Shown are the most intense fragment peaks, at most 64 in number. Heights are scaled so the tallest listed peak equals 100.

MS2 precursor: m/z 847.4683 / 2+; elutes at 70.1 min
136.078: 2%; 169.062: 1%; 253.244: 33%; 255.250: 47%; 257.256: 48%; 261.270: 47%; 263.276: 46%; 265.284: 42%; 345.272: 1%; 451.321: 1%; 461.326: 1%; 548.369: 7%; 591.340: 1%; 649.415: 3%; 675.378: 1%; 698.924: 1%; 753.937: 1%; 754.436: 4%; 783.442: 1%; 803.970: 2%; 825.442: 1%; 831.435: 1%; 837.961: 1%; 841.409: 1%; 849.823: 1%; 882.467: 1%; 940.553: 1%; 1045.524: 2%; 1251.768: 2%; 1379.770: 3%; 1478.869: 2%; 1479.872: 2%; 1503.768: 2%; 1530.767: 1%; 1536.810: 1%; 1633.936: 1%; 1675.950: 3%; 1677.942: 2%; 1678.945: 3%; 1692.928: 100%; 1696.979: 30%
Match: [+304.2071]-TQGYQYTPK[+304.2071], 75%; else something else, 25%
Measured neutral mass: 1692.922 Da
Interpreted peaks: y1 451.32, y2 548.37, y3 649.42, y5 940.55, b3 591.34, b5 882.47, b6 1045.52, immonium Y 136.08

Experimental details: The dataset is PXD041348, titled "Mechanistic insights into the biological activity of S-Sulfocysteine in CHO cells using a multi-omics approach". organism=Cricetulus griseus. Sample conditions: run type: fraction series; strain: CHO-K1 GS; material: cells; extract: tryptic peptides, high pH reversed-phase fraction; fraction: fraction 3. Enzymatic digestion was performed using trypsin. MS used: timsTOF Pro.